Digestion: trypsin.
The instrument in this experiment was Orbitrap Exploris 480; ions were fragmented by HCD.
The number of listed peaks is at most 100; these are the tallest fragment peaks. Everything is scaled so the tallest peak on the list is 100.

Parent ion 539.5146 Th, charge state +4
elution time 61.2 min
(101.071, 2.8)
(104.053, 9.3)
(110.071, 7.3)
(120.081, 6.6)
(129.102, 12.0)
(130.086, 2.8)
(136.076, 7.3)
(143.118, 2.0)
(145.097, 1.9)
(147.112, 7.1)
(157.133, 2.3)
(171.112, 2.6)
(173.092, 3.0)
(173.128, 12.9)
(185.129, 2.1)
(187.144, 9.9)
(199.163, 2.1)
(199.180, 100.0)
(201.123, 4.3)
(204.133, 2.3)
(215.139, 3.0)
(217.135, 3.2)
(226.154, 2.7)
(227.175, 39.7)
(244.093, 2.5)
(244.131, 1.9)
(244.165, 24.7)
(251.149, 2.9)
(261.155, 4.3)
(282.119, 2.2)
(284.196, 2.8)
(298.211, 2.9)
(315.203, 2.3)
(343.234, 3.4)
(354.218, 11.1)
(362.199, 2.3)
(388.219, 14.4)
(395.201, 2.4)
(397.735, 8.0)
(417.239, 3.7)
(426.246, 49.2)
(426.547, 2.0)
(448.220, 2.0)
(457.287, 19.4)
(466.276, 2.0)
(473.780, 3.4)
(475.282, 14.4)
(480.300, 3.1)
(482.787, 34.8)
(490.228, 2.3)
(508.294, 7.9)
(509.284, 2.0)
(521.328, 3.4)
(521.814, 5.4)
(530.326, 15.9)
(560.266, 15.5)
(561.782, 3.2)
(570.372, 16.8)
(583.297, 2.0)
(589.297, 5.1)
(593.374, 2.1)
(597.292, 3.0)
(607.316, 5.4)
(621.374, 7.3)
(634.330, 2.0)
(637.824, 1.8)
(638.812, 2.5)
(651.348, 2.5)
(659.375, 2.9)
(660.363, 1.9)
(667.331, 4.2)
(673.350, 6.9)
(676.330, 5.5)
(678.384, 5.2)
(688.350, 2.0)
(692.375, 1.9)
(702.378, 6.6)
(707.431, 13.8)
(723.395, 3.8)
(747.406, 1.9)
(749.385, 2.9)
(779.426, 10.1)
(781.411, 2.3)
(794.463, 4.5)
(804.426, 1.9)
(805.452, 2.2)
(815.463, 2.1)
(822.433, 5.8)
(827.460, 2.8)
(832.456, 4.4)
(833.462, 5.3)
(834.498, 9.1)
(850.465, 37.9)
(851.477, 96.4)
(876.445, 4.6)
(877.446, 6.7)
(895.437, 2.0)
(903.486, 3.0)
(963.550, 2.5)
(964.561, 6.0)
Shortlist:
  C[+57.0215]GHKPMALIGGATGMIGDPSGK, 90%
Formula: C90H151N27O28S3
Error: -4.2 ppm
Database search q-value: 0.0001
Protein: Tyrosine--tRNA ligase (tyrS, A0A414KYQ1)
Neutral mass: 2154.029 Da
Order not shown by the fragments: C1-L8, I9-G11, T13-G14, G17-D18, P19-S20
Fragment ions: 104.053 (Imm-M); 110.071 (Imm-H); 129.102 (y1-H2O); 130.086 (y1-NH3); 147.112 (y1); 204.133 (y2); 282.119 (b5-NH3 2+); 388.219 (y4); 448.220 (b8 2+); 560.266 (y6); 561.782 (b11 2+); 597.292 (b12 2+); 638.812 (b13-H2O 2+); 667.331 (b14-H2O 2+); 673.350 (y7); 676.330 (b14 2+); 895.437 (b8)
Probably co-isolated: LIATATYVPK/2 at m/z 538.82, with 227.175 (b2); 244.165 (y2); 298.211 (b3); 343.234 (y3); 678.384 (y6); 779.426 (y7); 850.465 (y8); 963.550 (y9)